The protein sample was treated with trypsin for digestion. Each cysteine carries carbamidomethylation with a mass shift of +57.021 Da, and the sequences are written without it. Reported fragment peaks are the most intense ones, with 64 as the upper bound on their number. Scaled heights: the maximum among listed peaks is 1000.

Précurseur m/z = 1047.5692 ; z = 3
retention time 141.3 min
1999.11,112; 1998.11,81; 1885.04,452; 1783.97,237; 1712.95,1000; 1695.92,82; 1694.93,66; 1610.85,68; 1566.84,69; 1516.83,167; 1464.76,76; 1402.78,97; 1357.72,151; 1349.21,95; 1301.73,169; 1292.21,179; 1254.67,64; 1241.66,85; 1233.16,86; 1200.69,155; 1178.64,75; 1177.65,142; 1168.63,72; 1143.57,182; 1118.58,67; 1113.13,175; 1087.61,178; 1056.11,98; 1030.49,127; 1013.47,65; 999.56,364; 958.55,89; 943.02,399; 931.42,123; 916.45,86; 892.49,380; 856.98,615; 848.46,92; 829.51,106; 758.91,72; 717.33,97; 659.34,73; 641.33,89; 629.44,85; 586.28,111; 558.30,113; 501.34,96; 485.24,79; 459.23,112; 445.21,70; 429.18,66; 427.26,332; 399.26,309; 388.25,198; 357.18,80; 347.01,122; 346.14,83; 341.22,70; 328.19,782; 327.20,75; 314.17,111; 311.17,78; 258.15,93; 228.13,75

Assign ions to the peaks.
{"388.25": "y3 +LQK", "501.34": "y4 +I", "629.44": "y5 +K", "829.51": "y7 +AE", "958.55": "y8 +E", "1087.61": "y9 +E", "1200.69": "y10 +L", "1301.73": "y11 +T", "1402.78": "y12 +T", "1516.83": "y13 +N", "758.91": "y13++", "1712.95": "y15 +PV", "856.98": "y15++", "1783.97": "y16 +A", "892.49": "y16++", "1885.04": "y17 +T", "943.02": "y17++", "1998.11": "y18 +I", "999.56": "y18++", "1056.11": "y19++ +L", "1113.13": "y20++ +N", "1177.65": "y21++ +E", "1241.66": "y22++ +Q", "1292.21": "y23++ +T", "1464.76": "y26++ +DVM", "328.19": "b3 +IVD", "427.26": "b4 +V", "558.30": "b5 +M", "659.34": "b6 +T", "916.45": "b8 +QE", "1030.49": "b9 +N", "1143.57": "b10 +L", "1357.72": "b12 +IT", "258.15": "y2-NH3", "1694.93": "y15-H2O", "1695.92": "y15-NH3", "848.46": "y15-NH3++", "1168.63": "y21-H2O++", "1233.16": "y22-NH3++", "1349.21": "y24-NH3++", "641.33": "b6-H2O", "1013.47": "b9-NH3", "399.26": "a4", "228.13": "int. NL", "311.17": "int. PVN", "314.17": "int. VDV", "341.22": "int. NLI", "346.14": "int. DVM", "357.18": "int. ENL", "445.21": "int. VDVM", "485.24": "int. QENL", "1999.11": "y18 iso1"}

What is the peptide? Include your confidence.
IVDVMTQENLITAPVNTTLEEAEKILQK (confidence 0.99)